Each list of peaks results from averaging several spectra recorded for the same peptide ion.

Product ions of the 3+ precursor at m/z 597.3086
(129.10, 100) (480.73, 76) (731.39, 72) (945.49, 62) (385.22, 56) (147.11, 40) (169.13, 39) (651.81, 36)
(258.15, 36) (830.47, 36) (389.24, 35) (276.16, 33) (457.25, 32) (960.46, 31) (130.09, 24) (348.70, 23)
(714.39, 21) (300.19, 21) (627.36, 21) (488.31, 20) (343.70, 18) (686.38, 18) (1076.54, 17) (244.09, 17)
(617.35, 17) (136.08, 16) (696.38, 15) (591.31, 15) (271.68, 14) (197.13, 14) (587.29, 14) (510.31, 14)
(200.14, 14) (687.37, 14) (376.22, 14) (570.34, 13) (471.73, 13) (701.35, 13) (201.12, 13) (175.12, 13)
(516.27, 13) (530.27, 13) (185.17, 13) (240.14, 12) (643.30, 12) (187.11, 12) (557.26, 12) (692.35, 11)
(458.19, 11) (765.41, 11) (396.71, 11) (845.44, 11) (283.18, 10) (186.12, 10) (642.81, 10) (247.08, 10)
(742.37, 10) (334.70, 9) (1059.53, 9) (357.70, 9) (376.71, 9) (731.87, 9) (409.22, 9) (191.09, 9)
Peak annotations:
y1-H2O 129.10
b9++ 480.73
y6 731.39
y8 945.49
y1 147.11
b12++ 651.81
y2-H2O 258.15
y7 830.47
y3 389.24
y2 276.16
b4 457.25
b9 960.46
y1-NH3 130.09
b7-H2O++ 348.70
b7 714.39
b6 627.36
y4 488.31
y9 1076.54
internal-NE 244.09
y5 617.35
b7-H2O 696.38
parent-H2O+++ 591.31
b11++ 587.29
b5 570.34
b9-H2O++ 471.73
b13++ 701.35
b10++ 530.27
b12-NH3++ 643.30
b13-H2O++ 692.35
internal-DVNE 458.19
b8 845.44
internal-GK 186.12
b12-H2O++ 642.81
internal-MD 247.08
b10 1059.53
b7++ 357.70
First choice: RGKDLGSMDVNEVIEK (confident)
Chemical formula: C74H128N22O27S
Intensity explained: 69%
Bonds covered: 12 of 15
Protein match: Threonine--tRNA ligase (thrS, P0A8M3)
Location: 612-627
Taxon: Escherichia coli

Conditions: Species: Escherichia coli. Dissociation method: HCD.